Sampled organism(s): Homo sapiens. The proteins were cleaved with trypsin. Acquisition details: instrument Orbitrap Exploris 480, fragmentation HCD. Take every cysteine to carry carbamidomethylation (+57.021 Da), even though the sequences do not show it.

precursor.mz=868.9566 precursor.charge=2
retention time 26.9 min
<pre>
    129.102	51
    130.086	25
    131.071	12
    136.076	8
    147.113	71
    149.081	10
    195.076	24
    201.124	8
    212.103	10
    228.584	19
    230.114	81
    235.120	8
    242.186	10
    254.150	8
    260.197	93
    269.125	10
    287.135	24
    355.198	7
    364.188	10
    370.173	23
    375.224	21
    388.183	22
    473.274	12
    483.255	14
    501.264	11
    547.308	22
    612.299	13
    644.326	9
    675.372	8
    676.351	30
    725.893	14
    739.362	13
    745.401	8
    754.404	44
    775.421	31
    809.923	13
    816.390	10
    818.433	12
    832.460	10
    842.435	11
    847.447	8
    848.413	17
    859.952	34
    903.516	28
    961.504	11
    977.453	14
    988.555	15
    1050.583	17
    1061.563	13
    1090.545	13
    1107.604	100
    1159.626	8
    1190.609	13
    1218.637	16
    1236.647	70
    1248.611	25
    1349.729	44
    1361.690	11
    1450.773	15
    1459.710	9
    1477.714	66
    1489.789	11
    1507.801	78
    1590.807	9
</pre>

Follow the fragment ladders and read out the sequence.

The precursor is at m/z 868.9566, its charge is 2+, and its neutral mass is 1735.899 Da.

In the y series, reading runs from the C-terminus and begins at water plus a proton (19.018):
y1 147.113: +128.095 = K
y2 260.197: +113.084 = L/I
y3 375.224: +115.027 = D
y5 547.308: +172.084 = perhaps A + T (order unknown)
y6 676.351: +129.043 = E
y7 775.421: +99.070 = V
y8 903.516: +128.095 = K
y9 1050.583: +147.067 = F
y10 1107.604: +57.021 = G
y11 1236.647: +129.043 = E
y12 1349.729: +113.082 = L/I
y13 1450.773: +101.044 = T
y14 1507.801: +57.028 = G
Difference between MH+ and the last y ion: 229.10 = perhaps Q + T (order unknown)

b series, read from the N-terminus, starting from a proton (1.007):
b2 230.114: +229.107 = perhaps Q + T (order unknown)
b3 287.135: +57.021 = G
b4 388.183: +101.048 = T
b5 501.264: +113.081 = L/I
b? 1061.563: +560.299 = residues not identified by this step
b? 1190.609: +129.046 = E
b? 1477.714: +287.105 = residues not identified by this step
b? 1590.807: +113.093 = L/I
What remains between the final b ion and the whole peptide (MH+, less water)? 128.09 = K

What the steps support is [gap 229.107]GTLEGFKVE[gap 172.084]DLK; they leave the rest open. Read L as L or I.

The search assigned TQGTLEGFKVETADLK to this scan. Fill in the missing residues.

TQ weighs 229.106, for the gap of 229.107.
TA weighs 172.085, for the gap of 172.084.
Its calculated mass is 1735.899 Da, and the precursor gives 1735.899.

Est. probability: 0.99
What each peak is:
129.10	y(1)-H2O
130.09	y(1)-NH3
147.11	y(1)
212.10	b(2)-H2O
230.11	b(2)
242.19	y(2)-H2O
260.20	y(2)
269.13	b(3)-H2O
287.14	b(3)
370.17	b(4)-H2O
375.22	y(3)
388.18	b(4)
473.27	a(5)
483.26	b(5)-H2O
501.26	b(5)
547.31	y(5)
612.30	b(6)-H2O
675.37	y(12)²⁺
676.35	y(6)
725.89	y(13)²⁺
739.36	b(14)²⁺
745.40	y(14)-H2O²⁺
754.40	y(14)²⁺
775.42	y(7)
809.92	y(15)-NH3²⁺
816.39	b(8)-H2O
818.43	y(15)²⁺
859.95	prec-H2O²⁺
903.52	y(8)
1050.58	y(9)
1061.56	b(10)
1107.60	y(10)
1190.61	b(11)
1218.64	y(11)-H2O
1236.65	y(11)
1349.73	y(12)
1450.77	y(13)
1459.71	b(14)-H2O
1477.71	b(14)
1489.79	y(14)-H2O
1507.80	y(14)
1590.81	b(15)